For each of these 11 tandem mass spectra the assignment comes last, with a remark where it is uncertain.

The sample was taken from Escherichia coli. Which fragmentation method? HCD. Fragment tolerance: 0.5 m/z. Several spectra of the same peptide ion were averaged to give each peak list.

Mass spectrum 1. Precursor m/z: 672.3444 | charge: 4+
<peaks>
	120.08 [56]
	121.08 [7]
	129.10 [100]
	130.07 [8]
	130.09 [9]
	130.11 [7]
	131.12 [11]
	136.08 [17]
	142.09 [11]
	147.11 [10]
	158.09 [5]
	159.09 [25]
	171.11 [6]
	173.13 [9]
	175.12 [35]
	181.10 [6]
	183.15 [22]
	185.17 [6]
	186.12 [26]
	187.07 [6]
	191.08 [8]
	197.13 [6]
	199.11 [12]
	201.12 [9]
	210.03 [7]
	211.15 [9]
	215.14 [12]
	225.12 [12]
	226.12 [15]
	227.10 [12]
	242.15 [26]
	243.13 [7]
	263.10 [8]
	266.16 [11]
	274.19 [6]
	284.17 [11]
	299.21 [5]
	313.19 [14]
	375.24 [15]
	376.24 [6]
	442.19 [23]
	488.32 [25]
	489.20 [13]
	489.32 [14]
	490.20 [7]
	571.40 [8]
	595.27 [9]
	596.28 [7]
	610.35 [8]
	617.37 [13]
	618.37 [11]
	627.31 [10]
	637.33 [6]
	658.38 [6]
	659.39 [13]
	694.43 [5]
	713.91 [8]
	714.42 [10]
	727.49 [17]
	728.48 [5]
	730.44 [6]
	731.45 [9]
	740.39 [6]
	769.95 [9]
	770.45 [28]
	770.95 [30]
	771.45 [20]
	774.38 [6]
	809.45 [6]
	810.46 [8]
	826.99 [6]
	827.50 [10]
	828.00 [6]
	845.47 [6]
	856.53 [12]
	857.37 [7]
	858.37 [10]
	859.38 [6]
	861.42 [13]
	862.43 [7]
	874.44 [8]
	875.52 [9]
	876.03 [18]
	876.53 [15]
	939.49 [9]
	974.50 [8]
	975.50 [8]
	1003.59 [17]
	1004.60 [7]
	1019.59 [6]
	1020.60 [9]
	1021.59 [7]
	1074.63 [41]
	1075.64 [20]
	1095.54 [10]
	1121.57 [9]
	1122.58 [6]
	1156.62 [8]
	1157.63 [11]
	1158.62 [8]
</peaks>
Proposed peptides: {"[Carbamyl]-VLGKPQTDPTLEWFLSHC[Carbamidomethyl]HIHK": "85%", "VLGK[Carbamyl]PQTDPTLEWFLSHC[Carbamidomethyl]HIHK": "5%"}
Mods: carbamylation on the N-terminus and carbamidomethylation on C18
Protein: DNA-binding transcriptional dual regulator CRP (crp, P0ACJ8)
Marked peaks for the leading candidate: {"F immonium": 120.08, "y1-H2O": 129.10, "y1": 147.11, "W immonium": 159.09, "y3++": 199.11, "y2-H2O": 266.16, "y2": 284.17, "b3": 313.19, "y5": 694.43, "y17++": 1074.63}

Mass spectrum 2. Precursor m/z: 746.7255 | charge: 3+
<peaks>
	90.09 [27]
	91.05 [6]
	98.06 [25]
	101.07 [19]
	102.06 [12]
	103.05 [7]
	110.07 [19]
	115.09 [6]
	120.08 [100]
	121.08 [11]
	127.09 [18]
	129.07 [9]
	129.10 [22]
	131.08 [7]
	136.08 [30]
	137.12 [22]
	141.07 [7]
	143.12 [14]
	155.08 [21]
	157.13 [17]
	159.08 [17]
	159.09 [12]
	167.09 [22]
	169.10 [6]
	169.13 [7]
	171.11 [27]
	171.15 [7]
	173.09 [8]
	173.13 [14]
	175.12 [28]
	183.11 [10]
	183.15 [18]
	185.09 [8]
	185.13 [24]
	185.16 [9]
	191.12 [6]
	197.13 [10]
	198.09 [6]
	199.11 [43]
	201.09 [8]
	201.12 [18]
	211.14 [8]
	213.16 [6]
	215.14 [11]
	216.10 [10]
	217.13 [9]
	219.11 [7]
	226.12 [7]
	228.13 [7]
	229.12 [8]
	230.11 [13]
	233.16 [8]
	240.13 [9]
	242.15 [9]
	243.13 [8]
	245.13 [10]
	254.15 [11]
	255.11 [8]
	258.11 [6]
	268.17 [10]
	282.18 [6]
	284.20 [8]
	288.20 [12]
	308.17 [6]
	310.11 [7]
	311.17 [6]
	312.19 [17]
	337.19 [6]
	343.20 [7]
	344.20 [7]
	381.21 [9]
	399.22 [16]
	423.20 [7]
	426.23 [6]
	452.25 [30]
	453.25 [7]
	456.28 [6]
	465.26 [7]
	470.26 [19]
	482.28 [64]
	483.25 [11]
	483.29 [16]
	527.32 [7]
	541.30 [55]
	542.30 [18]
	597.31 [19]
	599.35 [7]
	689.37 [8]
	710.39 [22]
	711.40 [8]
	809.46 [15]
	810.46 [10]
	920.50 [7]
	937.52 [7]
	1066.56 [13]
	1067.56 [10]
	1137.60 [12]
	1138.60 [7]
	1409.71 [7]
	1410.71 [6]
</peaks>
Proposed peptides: {"ALLSVSDK[Methylthio]AGIVEFAQALSAR[Methylthio]": "45%"}
Marked peaks: {"F immonium": 120.08, "a2": 157.13, "b2-H2O": 167.09, "b2": 185.13, "y5++": 282.18, "a5": 456.28, "y10": 1137.60, "y10 iso1": 1138.60}

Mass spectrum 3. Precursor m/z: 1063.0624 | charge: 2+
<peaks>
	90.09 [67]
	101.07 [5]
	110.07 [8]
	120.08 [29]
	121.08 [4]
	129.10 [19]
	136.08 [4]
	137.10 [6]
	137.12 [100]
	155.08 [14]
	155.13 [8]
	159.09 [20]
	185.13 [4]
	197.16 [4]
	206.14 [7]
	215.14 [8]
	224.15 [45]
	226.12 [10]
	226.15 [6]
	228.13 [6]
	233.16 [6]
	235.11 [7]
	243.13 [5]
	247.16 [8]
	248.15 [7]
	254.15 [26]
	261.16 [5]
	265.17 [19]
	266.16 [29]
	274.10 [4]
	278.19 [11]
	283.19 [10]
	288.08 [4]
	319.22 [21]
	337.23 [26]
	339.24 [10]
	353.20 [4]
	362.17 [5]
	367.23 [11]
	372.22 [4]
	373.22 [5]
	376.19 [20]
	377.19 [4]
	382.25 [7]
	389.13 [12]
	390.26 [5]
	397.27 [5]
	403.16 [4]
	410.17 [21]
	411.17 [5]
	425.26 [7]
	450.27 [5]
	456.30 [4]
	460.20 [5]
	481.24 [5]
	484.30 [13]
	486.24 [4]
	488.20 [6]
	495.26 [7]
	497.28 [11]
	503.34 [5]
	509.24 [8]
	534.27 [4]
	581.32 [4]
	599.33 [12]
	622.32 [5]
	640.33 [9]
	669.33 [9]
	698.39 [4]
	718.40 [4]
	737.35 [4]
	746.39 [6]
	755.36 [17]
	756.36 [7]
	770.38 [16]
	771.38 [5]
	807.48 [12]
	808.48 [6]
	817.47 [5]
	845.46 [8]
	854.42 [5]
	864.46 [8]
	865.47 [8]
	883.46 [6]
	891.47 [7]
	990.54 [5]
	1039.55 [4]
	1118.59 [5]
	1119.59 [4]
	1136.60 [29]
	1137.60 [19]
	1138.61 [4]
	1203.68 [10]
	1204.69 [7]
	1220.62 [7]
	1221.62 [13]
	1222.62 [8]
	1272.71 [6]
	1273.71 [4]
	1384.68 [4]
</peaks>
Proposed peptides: {"SKIFDFVK[Oxidation]PGVITGDDVQK[Oxidation]": "60%"}
Marked peaks: {"F immonium": 120.08, "y2-H2O++": 137.12, "y2-NH3": 274.10, "y3-H2O": 372.22, "y3-NH3": 373.22, "y4-NH3": 488.20, "y8": 891.47, "y9": 990.54, "b10-NH3": 1118.59, "b10-NH3 iso1": 1119.59}

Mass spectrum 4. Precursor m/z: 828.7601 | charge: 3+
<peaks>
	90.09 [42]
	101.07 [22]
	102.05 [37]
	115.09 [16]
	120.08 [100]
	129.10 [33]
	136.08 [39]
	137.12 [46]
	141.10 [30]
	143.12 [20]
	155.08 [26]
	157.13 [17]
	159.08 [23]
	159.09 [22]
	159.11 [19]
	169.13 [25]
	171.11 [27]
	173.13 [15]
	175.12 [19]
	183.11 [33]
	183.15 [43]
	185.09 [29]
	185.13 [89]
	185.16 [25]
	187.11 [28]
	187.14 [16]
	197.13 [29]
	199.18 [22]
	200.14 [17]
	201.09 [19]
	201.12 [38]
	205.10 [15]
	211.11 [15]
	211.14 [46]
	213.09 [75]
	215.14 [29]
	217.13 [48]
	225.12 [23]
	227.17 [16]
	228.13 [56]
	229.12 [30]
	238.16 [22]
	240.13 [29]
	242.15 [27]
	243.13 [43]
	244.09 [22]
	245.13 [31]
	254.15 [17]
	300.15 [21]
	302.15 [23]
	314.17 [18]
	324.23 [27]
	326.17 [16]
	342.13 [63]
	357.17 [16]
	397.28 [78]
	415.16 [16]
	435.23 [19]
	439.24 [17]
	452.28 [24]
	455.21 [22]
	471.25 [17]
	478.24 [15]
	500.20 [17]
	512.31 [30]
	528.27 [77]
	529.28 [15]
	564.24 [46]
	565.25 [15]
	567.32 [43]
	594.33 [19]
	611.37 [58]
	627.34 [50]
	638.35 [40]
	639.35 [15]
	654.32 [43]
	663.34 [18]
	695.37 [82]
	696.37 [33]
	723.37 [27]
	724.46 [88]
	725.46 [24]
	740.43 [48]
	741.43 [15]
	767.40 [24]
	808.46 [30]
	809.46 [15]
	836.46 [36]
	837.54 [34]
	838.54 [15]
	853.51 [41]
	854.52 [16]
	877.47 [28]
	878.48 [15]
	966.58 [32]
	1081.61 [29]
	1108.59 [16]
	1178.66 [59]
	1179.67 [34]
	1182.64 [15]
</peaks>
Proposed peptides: {"LNIGNPAPFGF[Deamidated]DAPDEILVDVIR[Deamidated]": "55%"}
Marked peaks: {"F immonium": 120.08, "y1-NH3": 159.08, "b2-NH3": 211.11, "b2": 228.13, "b3-NH3": 324.23, "b5": 512.31, "b7-NH3": 663.34}

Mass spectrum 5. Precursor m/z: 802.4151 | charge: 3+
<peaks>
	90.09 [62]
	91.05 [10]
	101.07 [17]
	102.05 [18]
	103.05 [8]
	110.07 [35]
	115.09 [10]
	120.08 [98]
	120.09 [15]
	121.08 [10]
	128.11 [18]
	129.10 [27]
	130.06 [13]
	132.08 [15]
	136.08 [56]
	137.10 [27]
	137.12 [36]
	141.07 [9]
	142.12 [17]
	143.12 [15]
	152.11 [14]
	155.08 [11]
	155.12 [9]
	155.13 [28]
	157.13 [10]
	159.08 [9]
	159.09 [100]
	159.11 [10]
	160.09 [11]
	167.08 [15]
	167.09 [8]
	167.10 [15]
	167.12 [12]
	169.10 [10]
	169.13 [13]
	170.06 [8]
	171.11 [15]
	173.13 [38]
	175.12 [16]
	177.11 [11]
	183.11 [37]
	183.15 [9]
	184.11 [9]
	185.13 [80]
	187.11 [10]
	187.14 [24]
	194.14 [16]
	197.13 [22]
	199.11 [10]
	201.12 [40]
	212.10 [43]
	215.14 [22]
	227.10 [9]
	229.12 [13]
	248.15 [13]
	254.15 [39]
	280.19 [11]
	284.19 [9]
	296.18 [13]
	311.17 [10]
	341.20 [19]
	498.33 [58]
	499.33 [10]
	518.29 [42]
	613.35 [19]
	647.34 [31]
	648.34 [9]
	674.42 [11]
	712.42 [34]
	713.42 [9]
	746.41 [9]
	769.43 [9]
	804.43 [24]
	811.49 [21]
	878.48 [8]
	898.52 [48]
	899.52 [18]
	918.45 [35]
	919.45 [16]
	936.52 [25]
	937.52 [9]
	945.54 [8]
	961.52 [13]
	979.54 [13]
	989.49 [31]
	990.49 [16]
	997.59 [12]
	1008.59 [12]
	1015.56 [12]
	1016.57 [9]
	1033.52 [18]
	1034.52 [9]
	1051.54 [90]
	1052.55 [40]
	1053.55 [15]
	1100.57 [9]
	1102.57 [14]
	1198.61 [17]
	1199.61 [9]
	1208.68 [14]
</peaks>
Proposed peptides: {"VTAVDAK[Carbamidomethyl]GATVELAD[Carbamidomethyl]GVEGYLR[Carbamidomethyl]": "20%", "VTAVDAK[Carbamidomethyl]GATVELADGVE[Carbamidomethyl]GYLR[Carbamidomethyl]": "20%", "VTAVDAK[Carbamidomethyl]GATVE[Carbamidomethyl]LADGVEGYLR[Carbamidomethyl]": "5%"}
Marked peaks for the leading candidate: {"Y immonium": 136.08, "a2": 173.13, "b2-H2O": 183.11, "b2": 201.12, "y1-NH3": 215.14, "b3-H2O": 254.15, "y19+++": 712.42}

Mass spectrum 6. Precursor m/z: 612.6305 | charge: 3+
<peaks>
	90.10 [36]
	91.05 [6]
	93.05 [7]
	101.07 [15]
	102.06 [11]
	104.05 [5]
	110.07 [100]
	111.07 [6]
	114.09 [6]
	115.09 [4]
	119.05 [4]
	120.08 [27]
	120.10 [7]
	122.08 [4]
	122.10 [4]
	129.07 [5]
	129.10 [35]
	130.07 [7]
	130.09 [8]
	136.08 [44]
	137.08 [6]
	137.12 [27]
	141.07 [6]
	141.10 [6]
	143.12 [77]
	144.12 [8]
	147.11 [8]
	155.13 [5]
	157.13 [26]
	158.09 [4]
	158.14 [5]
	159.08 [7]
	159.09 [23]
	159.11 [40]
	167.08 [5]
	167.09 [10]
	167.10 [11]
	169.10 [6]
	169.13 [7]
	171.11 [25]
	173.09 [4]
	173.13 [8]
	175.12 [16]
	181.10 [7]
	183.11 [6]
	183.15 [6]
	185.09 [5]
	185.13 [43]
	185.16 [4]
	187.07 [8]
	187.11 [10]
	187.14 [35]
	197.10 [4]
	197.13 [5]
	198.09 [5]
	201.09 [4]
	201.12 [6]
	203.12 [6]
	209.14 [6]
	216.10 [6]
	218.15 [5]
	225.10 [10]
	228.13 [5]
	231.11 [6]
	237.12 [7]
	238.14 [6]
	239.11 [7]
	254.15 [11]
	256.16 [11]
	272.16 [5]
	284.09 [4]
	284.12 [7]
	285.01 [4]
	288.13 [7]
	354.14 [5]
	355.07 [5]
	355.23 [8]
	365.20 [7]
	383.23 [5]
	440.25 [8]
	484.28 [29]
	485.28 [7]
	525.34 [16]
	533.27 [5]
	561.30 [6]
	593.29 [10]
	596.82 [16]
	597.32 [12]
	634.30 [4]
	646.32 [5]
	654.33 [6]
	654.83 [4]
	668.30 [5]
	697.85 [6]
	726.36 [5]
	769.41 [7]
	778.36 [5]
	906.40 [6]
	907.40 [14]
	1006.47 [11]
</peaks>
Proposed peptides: {"GITINTSHVEY[Oxidation]DTPTR[Oxidation]": "60%"}
Marked peaks: {"H immonium": 110.07, "a2": 143.12, "b2": 171.11, "b3-H2O": 254.15, "b3": 272.16, "y12++": 726.36}

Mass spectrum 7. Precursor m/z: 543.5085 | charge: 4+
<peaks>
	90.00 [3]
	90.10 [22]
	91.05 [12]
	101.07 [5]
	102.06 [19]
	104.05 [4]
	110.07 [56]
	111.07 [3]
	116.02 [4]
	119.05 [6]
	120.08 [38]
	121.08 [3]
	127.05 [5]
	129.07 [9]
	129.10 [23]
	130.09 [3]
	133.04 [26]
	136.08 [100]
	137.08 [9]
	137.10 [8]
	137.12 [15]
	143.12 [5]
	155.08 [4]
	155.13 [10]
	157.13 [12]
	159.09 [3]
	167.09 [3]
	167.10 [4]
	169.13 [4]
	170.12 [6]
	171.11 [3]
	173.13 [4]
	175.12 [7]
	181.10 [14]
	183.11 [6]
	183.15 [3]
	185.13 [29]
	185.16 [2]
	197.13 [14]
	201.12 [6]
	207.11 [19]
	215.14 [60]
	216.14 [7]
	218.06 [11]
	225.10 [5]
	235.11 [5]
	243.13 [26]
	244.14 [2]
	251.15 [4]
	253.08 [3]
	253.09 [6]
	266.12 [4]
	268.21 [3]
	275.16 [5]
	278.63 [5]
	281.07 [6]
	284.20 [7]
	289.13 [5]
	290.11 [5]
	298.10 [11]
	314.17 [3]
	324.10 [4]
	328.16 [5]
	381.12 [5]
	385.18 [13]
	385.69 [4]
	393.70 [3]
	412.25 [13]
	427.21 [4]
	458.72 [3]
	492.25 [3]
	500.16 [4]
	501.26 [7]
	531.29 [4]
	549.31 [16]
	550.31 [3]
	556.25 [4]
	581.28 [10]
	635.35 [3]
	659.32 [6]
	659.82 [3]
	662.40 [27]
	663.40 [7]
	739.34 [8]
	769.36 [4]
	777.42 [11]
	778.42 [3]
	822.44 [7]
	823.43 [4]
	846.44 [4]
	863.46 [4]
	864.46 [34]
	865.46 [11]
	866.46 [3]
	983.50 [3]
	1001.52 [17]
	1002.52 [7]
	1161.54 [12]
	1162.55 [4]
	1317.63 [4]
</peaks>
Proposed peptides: {"IEIAYC[Carbamidomethyl]GVC[Carbamidomethyl]HSDIH[Carbamidomethyl]QVR[Carbamidomethyl]": "45%", "IEIAYC[Carbamidomethyl]GVC[Carbamidomethyl]H[Carbamidomethyl]SDIHQVR[Carbamidomethyl]": "10%"}
Marked peaks for the leading candidate: {"H immonium": 110.07, "Y immonium": 136.08, "a2": 215.14, "b2-H2O": 225.10, "b2": 243.13, "a3": 328.16, "b4": 427.21, "y4-H2O": 635.35, "y6-H2O": 863.46}

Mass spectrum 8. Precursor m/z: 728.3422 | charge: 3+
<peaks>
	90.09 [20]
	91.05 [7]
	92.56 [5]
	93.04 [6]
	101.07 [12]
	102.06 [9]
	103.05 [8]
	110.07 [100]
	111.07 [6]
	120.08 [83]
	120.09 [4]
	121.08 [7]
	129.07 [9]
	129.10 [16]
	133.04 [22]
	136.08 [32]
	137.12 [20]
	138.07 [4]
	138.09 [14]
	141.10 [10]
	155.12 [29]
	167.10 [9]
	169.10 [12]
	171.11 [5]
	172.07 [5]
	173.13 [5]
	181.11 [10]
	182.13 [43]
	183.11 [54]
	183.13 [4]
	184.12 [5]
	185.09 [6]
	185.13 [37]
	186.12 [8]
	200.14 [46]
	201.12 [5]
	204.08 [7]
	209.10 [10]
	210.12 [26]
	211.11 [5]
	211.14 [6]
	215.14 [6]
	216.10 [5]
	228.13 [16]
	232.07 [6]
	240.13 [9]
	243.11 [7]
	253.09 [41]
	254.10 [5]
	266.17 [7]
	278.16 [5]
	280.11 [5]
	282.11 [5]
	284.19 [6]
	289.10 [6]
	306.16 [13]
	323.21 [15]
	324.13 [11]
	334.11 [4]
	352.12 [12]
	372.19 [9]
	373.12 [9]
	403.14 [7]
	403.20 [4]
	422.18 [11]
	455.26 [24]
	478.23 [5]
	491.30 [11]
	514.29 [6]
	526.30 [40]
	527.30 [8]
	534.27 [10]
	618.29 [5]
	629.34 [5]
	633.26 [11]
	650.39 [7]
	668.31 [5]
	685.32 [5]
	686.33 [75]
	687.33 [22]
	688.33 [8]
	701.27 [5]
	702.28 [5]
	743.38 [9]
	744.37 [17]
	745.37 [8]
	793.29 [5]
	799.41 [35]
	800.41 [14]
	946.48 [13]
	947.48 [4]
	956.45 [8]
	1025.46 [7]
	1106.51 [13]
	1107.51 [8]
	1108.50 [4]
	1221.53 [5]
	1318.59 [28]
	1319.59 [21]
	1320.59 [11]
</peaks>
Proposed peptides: {"QVLPAH[Carbamidomethyl]DPDC[Carbamidomethyl]FLC[Carbamidomethyl]AGNVR[Carbamidomethyl]": "55%"}
Marked peaks: {"a1": 101.07, "F immonium": 120.08, "a2": 200.14, "b2-H2O": 210.12, "y1-NH3": 215.14, "b2": 228.13, "y1": 232.07, "b3-H2O": 323.21, "b6++": 352.12, "b5-H2O": 491.30, "b6-H2O": 685.32}

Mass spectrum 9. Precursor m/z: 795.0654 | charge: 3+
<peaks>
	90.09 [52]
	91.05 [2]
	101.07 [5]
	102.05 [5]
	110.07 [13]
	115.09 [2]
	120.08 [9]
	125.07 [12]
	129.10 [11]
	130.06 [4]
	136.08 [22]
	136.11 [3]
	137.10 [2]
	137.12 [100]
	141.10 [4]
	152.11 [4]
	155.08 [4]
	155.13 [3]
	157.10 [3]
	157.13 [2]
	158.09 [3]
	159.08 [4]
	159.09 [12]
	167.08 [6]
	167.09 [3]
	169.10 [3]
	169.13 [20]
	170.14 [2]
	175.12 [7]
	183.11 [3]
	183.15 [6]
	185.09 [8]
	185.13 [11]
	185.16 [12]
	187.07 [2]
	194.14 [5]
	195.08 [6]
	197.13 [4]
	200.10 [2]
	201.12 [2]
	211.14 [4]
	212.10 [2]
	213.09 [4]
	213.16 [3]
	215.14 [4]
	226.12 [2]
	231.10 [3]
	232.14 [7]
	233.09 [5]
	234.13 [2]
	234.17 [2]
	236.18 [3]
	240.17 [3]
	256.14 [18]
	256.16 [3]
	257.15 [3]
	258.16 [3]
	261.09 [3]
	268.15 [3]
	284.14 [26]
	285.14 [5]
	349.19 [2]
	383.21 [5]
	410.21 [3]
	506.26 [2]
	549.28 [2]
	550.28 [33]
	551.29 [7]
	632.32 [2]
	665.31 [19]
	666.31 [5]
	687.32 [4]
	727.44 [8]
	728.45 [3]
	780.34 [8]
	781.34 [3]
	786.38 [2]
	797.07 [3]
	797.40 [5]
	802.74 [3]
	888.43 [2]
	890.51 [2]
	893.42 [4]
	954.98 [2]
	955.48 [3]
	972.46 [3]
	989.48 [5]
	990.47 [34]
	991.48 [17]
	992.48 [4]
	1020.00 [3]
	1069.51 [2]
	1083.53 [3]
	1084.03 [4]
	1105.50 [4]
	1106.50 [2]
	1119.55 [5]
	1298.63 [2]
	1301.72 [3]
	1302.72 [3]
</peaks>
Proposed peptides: {"LVKPWVGGYTGK[Deamidated]DPLDN[Deamidated]TYTR[Deamidated]": "60%"}
Marked peaks: {"Y immonium": 136.08, "W immonium": 159.09, "a2": 185.16, "b2": 213.09, "b7": 780.34, "b7 iso1": 781.34}

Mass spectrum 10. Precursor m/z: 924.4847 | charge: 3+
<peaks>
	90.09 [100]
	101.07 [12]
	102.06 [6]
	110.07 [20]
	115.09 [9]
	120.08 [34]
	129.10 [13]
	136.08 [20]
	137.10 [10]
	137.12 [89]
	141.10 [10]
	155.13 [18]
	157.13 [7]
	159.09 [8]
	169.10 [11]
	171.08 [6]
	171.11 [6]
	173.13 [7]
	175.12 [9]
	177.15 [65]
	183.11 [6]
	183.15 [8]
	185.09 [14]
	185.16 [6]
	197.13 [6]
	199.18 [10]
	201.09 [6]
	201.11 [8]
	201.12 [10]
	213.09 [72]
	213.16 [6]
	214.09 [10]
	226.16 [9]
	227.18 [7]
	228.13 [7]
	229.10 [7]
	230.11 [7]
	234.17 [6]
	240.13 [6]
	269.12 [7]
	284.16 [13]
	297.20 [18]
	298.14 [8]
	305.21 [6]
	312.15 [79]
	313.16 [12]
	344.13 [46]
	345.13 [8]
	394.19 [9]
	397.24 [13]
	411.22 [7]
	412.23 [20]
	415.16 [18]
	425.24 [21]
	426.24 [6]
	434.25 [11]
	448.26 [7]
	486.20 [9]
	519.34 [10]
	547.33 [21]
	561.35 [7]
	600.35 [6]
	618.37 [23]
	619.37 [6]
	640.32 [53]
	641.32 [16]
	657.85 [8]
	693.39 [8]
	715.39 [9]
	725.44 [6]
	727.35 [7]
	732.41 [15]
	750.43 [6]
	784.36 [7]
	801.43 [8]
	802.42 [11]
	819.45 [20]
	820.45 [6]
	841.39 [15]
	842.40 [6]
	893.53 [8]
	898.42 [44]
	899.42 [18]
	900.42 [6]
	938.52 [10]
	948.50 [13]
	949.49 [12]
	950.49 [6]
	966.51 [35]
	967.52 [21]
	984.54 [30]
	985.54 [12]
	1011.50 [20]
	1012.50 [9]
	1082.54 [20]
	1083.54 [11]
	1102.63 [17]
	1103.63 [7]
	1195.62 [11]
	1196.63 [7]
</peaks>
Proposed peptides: {"K[Carbamidomethyl]GAELANSFKPDVIIALGGGSPM[Carbamidomethyl]DAAK": "20%", "KGAE[Carbamidomethyl]LANSFKPDVIIALGGGSPM[Carbamidomethyl]DAAK": "10%", "KGAELANSFK[Carbamidomethyl]PDVIIALGGGSPM[Carbamidomethyl]DAAK": "10%"}
Marked peaks for the leading candidate: {"F immonium": 120.08, "y1-H2O": 129.10, "y2-NH3": 201.12, "b2-NH3": 226.16, "a4 or b8++": 415.16, "b4-H2O": 425.24}

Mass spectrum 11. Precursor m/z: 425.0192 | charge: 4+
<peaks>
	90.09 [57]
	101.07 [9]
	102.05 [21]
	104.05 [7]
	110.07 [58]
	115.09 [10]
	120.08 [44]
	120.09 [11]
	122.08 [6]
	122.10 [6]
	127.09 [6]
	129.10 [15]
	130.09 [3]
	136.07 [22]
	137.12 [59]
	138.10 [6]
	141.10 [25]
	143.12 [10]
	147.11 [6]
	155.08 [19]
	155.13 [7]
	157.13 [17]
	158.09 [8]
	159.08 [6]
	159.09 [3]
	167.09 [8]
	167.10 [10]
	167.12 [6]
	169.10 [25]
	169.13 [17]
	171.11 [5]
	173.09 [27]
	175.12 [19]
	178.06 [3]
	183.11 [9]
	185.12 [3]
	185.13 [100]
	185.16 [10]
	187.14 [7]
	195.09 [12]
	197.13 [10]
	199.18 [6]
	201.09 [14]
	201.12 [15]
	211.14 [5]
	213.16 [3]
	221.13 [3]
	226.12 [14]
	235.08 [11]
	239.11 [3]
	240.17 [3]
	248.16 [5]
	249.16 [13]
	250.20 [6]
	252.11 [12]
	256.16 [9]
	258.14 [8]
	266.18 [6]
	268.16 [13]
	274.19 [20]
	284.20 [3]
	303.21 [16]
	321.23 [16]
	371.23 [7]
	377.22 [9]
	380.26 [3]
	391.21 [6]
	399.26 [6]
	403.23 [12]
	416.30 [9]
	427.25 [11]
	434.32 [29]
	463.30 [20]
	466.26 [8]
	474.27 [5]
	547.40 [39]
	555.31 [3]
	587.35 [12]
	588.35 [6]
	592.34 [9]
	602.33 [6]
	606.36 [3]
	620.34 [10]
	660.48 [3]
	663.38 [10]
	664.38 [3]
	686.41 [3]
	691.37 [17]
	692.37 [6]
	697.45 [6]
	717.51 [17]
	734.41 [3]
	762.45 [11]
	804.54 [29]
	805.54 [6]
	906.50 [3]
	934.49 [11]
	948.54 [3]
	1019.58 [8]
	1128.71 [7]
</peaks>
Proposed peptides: {"IAEVR[Label:13C(6)15N(4)]PQVSGIILK[Label:13C(6)15N(2)]R": "90%"}
Mods: a heavy SILAC label on R5 and a heavy SILAC label on K14
Protein: Multidrug efflux pump subunit AcrA (acrA, P0AE06)
Marked peaks: {"a2 or y1-H2O": 157.13, "b2-H2O": 167.10, "y1": 175.12, "b2": 185.13, "b7++": 403.23, "b14++": 762.45, "b7": 804.54, "b7 iso1": 805.54}